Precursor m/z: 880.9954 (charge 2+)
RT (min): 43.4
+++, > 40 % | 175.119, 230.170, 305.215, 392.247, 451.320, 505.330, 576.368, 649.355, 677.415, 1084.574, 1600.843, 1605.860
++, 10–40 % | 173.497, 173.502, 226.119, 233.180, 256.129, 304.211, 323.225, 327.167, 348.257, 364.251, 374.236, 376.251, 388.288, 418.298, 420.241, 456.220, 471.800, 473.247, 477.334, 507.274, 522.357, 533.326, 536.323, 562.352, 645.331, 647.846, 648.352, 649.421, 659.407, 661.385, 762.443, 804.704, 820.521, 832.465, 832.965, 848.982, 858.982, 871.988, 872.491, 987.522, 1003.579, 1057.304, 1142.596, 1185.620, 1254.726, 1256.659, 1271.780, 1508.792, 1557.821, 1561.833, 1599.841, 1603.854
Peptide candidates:
#1 [TMTpro]-SLATPGTALATPSNR [99%]
Modifications: a TMTpro tag on the N-terminus
Monoisotopic mass: 1759.9753 Da
Precursor error: +0.5 ppm
Intensity explained: 43%
Protein match: FERM and PDZ domain-containing protein 4 (Frmpd3, A0A8I5ZZJ0)
Position in protein: 968-982
Protein's organism: Rattus norvegicus
Ions assigned: 175.119 y1, 256.129 internal TPG, 305.215 cleaved tag, 327.167 internal ATPG, 364.251 a1, 392.247 b1, 456.220 y4-NH3, 473.247 y4, 477.334 a2, 505.330 b2, 576.368 b3, 645.331 y6, 649.421 a4, 659.407 b4-H2O, 677.415 b4, 871.988 precursor-H2O++, 872.491 precursor-H2O++ isotope, 987.522 y10, 1003.579 b8, 1084.574 y11, 1185.620 y12, 1256.659 y13

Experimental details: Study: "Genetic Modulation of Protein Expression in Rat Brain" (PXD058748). Taxon: Rattus norvegicus. Conditions of this sample: material: whole brain. The sample was digested using trypsin. Instrument: Orbitrap Fusion; fragmentation: HCD.